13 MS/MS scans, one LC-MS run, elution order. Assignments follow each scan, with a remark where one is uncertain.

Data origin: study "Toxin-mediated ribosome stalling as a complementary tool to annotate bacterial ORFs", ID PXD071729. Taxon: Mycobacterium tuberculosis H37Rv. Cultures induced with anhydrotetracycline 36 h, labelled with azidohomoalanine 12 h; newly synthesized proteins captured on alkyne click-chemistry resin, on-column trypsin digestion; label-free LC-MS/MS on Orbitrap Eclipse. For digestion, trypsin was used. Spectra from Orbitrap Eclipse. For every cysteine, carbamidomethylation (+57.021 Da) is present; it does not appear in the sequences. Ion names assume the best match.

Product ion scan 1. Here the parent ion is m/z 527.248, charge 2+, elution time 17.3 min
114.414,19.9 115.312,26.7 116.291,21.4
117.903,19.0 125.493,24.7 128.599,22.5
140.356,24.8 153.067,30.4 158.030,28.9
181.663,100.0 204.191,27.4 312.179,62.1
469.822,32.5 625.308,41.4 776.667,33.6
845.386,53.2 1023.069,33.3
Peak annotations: 312.18 y2; 625.31 y5; 845.39 y7
Candidate: AHGYPTDHR
Certainty: 90%
Formula: C45H64N16O14
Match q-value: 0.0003

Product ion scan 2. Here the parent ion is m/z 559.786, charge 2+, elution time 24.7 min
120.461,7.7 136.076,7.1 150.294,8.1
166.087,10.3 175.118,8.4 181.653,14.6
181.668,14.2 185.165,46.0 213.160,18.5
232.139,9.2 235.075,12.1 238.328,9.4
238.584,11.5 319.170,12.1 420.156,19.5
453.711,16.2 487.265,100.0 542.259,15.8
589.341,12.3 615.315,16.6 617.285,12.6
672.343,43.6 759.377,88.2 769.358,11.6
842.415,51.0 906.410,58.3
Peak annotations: 175.12 y1; 185.17 a2; 213.16 b2; 232.14 y2; 235.08 M(+15.99)S internal; 319.17 y3; 420.16 M(+15.99)SGQ internal; 453.71 y9++; 487.27 y5; 615.32 y6; 672.34 y7; 759.38 y8; 842.42 y9-CH4SO; 906.41 y9
Candidate: LVM(+15.99)SGQPASGR
Certainty: 99%
Formula: C45H79N15O16S
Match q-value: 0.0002

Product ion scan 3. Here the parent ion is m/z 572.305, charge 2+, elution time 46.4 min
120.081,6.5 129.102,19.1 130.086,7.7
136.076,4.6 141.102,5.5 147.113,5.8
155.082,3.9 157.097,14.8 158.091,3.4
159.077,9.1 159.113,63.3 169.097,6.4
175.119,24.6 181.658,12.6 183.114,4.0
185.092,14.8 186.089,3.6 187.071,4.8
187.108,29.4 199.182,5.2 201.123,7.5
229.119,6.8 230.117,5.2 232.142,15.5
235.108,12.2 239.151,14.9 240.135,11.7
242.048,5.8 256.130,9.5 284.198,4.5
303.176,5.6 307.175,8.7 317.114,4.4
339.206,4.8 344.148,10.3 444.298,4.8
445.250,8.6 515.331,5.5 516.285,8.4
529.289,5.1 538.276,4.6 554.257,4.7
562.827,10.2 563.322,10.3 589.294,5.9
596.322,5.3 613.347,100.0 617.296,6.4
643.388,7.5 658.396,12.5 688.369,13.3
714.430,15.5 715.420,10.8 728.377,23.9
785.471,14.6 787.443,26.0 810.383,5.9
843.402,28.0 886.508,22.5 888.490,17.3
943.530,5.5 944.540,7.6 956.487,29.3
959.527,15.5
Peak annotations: 129.10 y1-H2O; 130.09 y1-NH3; 147.11 y1; 157.10 a2; 185.09 b2; 256.13 b3; 658.40 y6; 787.44 y7; 888.49 y8; 959.53 y9
Candidate: SPATEGNLNLK
Certainty: 99%
Formula: C48H82N14O18
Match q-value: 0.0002
Apparently also in the isolation window: SVLDDPAAAQR, 2+, precursor 571.79. Ions: 175.12 y1; 187.11 b2; 613.35 y6; 728.38 y7; 843.40 y8; 956.49 y9

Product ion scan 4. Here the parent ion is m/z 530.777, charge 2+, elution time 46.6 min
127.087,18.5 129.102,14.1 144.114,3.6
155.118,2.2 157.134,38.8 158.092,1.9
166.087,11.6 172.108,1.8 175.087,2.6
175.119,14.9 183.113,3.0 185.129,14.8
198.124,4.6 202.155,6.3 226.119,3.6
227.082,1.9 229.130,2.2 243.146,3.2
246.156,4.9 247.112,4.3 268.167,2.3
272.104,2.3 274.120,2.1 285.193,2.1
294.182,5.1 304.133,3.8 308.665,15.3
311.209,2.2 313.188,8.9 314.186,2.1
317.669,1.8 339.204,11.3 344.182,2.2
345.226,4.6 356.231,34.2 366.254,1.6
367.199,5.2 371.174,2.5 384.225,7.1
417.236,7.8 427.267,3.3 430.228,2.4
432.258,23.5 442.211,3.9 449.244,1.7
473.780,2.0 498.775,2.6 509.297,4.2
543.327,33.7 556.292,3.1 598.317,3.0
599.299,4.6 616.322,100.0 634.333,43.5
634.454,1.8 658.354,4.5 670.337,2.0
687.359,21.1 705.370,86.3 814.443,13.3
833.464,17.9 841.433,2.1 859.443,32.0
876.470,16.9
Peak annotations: 158.09 y1-NH3; 175.12 y1; 183.11 b2-CH4SO; 247.11 b2; 304.13 b3; 339.20 b4-CH4SO; 498.78 p-CH4SO++; 543.33 y5; 658.35 y6; 814.44 y8
Candidate: VM(+15.99)GVDPGLTR
Certainty: 90%
Formula: C44H77N13O15S
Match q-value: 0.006

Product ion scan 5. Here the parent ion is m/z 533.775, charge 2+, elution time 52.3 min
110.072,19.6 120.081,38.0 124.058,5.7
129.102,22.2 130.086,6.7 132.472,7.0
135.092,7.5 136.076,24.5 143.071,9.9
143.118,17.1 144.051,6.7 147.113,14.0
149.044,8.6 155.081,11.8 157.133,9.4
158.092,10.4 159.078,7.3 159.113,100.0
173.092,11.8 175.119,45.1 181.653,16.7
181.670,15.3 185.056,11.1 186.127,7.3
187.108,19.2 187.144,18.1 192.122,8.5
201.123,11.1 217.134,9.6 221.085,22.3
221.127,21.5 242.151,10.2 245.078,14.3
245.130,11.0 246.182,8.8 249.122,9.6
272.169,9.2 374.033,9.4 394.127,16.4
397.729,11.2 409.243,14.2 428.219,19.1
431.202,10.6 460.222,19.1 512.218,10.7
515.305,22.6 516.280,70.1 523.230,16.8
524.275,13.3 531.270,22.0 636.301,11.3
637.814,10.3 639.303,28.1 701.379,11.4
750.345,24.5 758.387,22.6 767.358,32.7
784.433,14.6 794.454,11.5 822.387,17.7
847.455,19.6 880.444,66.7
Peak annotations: 129.10 y1-H2O; 130.09 y1-NH3; 136.08 imm. Y; 147.11 y1; 159.11 a2; 187.11 b2; 246.18 y2; 394.13 DDY internal; 409.24 y3; 524.28 y4; 639.30 y5; 767.36 y6; 880.44 y7
Candidate: SVIQDDYVK
Certainty: 99%
Formula: C47H75N11O17
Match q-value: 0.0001

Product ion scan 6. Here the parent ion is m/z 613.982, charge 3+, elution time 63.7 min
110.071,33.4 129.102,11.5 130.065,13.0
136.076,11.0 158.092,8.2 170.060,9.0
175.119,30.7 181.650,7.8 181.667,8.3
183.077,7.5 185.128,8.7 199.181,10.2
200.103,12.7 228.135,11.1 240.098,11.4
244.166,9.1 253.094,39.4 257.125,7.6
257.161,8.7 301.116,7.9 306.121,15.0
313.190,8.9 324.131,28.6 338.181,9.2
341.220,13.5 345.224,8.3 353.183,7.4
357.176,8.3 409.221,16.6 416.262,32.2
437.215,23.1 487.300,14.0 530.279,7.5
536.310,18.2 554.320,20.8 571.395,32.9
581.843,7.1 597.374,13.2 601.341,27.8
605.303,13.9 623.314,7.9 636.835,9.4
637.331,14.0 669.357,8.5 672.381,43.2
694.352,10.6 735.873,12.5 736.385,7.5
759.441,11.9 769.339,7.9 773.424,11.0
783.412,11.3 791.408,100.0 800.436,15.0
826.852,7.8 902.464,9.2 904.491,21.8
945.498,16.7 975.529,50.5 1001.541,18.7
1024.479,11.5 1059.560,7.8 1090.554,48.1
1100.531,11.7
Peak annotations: 158.09 y1-NH3; 175.12 y1; 183.08 b2-NH3; 200.10 b2; 257.13 ANA internal; 257.16 y2-NH3; 301.12 AGGD internal; 313.19 b3; 345.22 y3; 357.18 QLD internal; 416.26 y4; 487.30 y5; 601.34 y6; 669.36 b6; 672.38 y7; 783.41 y8-NH3; 800.44 y8
Candidate: AQLDQLAGGDAQANAAAVR
Certainty: 99%
Formula: C75H126N26O28
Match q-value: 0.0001

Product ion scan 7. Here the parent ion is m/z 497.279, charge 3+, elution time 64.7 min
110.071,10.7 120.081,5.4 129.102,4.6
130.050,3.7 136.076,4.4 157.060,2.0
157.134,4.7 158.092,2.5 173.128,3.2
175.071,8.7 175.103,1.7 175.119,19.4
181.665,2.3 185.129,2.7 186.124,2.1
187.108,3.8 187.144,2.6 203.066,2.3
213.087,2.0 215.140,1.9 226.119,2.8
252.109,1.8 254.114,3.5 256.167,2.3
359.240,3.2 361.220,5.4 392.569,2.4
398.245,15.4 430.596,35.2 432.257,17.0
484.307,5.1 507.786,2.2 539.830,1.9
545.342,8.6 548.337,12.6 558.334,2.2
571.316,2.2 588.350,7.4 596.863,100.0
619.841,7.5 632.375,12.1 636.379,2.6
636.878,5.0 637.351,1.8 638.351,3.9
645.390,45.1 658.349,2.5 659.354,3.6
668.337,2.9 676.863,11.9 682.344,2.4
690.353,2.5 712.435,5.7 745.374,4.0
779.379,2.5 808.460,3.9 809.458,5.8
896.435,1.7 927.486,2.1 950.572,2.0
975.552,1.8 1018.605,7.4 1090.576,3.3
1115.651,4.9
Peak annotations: 158.09 y1-NH3; 175.12 y1; 187.14 a2; 215.14 b2; 361.22 y3; 432.26 y4; 545.34 y5; 632.38 y6; 638.35 y12++; 745.37 b7; 927.49 b9-H2O; 975.55 y9; 1090.58 y10
Candidate: LTGKDTELSLASVR
Certainty: 99%
Formula: C63H112N18O23
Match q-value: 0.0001

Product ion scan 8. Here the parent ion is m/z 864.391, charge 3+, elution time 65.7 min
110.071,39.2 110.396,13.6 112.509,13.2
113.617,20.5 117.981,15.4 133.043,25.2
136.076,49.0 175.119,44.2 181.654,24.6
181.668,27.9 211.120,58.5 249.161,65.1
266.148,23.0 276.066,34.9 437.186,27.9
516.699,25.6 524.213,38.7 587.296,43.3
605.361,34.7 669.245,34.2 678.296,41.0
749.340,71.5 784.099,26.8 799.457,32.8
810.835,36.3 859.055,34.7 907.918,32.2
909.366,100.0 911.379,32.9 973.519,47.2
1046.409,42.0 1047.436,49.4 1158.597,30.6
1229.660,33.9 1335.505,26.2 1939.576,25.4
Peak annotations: 110.07 imm. H; 133.04 imm. C(cam); 175.12 y1; 211.12 b2-NH3; 587.30 b5; 678.30 y6; 749.34 y7; 799.46 b7; 909.37 y8; 973.52 b9; 1046.41 y9; 1335.51 y11
Candidate: ARPFDLVSSPSVCEHCASGCAQR
Certainty: 90%
Formula: C105H167N35O36S3
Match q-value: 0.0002

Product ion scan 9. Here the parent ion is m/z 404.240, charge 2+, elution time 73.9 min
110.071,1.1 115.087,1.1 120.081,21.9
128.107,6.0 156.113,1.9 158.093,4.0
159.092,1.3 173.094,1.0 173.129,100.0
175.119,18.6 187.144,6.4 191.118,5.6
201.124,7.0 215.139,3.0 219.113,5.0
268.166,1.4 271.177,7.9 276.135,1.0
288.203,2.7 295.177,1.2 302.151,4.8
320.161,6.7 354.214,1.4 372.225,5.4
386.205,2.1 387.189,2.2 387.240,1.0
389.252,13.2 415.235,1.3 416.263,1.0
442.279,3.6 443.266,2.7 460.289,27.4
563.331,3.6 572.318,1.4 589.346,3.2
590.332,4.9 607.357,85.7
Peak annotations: 120.08 imm. F; 158.09 y1-NH3; 173.09 AT internal; 173.13 a2; 175.12 y1; 187.14 TL-CO internal; 191.12 FA-CO internal; 201.12 b2; 215.14 TL internal; 219.11 FA internal; 271.18 y2-NH3; 288.20 y2; 295.18 y5-H2O++; 302.15 FAT-H2O internal; 320.16 FAT internal; 372.23 y3-NH3; 389.25 y3; 442.28 y4-H2O; 443.27 y4-NH3; 460.29 y4; 589.35 y5-H2O; 590.33 y5-NH3; 607.36 y5
Candidate: SIFATLR
Certainty: 99%
Formula: C37H62N10O10
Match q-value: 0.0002

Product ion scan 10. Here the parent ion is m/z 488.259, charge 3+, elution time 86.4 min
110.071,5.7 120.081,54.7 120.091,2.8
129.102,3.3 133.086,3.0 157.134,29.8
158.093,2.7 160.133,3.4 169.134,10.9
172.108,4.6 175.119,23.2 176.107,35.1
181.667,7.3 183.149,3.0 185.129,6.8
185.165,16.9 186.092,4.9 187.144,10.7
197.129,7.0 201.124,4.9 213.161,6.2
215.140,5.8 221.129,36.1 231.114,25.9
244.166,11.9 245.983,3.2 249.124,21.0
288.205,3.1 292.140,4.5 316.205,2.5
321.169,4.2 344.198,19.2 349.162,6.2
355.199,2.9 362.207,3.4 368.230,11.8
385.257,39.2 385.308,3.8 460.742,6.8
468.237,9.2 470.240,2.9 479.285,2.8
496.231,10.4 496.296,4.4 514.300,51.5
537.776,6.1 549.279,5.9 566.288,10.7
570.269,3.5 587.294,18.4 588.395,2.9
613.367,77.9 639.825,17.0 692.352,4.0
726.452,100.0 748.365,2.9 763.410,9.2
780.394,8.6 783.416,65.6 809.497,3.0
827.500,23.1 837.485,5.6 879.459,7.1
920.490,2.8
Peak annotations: 110.07 imm. H; 120.08 imm. F; 157.13 a2; 158.09 y1-NH3; 175.12 y1; 185.13 b2; 292.14 PGH internal; 349.16 GPGH internal; 460.74 y7++; 537.78 y9++; 566.29 y10++; 570.27 y4-NH3; 587.29 y4; 639.83 y11++; 783.42 y6
Candidate: ALFGPGHPVPWER
Certainty: 99%
Formula: C70H99N19O16
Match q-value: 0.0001
Apparently also in the isolation window: FTLVEPLR, 2+, precursor 487.79. Ions: 249.12 b2; 288.21 y2; 362.21 b3; 385.26 y3; 514.30 y4; 613.37 y5; 726.45 y6; 827.50 y7

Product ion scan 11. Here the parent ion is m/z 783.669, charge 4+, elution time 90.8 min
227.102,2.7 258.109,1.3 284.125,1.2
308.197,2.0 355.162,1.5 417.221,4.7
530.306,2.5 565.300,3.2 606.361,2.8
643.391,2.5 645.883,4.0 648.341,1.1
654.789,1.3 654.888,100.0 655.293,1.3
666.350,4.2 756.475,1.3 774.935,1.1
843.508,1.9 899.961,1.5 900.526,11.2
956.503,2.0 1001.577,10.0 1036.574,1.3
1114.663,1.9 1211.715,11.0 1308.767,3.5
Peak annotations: 417.22 y8-NH3++; 899.96 b17++; 956.50 b18++; 1036.57 y10
Candidate: ARGDDVTVVFERPPSTAIPSSVVEVAHAPK
Certainty: 60%
Apparently also in the isolation window: AGEPPLTGSLLIGGAGR, 2+, precursor 783.44. Ions: 258.11 b3; 355.16 b4; 530.31 y6; 565.30 b6; 643.39 y7; 666.35 b7; 756.48 y8; 843.51 y9; 900.53 y10; 1001.58 y11; 1114.66 y12; 1211.72 y13; 1308.77 y14

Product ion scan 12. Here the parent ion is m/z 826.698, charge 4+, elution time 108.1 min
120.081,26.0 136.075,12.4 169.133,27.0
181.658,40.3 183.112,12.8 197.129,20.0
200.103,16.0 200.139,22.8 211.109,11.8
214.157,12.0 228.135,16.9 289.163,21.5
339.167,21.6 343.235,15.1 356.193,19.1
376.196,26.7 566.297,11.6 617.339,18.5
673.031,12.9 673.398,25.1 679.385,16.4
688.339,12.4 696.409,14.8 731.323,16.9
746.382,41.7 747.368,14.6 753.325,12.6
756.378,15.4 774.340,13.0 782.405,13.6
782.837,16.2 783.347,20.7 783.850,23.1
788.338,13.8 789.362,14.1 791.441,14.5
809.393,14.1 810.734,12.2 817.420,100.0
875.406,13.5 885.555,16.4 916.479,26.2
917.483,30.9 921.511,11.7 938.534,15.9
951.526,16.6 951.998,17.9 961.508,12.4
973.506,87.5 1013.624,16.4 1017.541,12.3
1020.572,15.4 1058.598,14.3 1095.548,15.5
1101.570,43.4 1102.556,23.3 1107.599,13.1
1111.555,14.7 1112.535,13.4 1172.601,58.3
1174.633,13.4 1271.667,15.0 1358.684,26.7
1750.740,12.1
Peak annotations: 200.10 QA internal; 200.14 a2; 211.11 b2-NH3; 228.14 b2; 289.16 y2; 339.17 b3-NH3; 356.19 b3; 376.20 y3; 566.30 b5-NH3; 617.34 y5; 679.39 b6-NH3; 696.41 b6; 746.38 y6; 817.42 y7; 916.48 y8; 921.51 b8-NH3; 938.53 b8; 952.00 b17-NH3++; 973.51 y9; 1020.57 b9-NH3; 1101.57 y10; 1172.60 y11; 1174.63 y22-H2O++; 1271.67 y12
Candidate: QVQLNILEVKNPESQAQLVAQGVAEQLSNR
Certainty: 90%
Formula: C141H239N43O48
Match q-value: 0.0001

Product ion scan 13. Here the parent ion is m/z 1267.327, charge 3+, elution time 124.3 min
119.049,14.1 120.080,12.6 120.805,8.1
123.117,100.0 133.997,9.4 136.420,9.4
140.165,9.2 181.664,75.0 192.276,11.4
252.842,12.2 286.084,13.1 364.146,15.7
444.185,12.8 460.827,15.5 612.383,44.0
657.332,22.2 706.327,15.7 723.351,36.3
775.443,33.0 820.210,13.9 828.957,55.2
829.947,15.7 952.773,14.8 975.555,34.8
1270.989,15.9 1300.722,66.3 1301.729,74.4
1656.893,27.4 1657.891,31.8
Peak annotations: 120.08 imm. F; 612.38 y5; 706.33 b6-NH3; 723.35 b6; 775.44 y6; 828.96 y15++; 975.56 y8; 1300.72 y11; 1301.73 y11 iso1; 1656.89 y15; 1657.89 y15 iso1
Candidate: AFNYNLATSQPITFDTLFVPGTTPLDSIYPIVQR
Certainty: 60%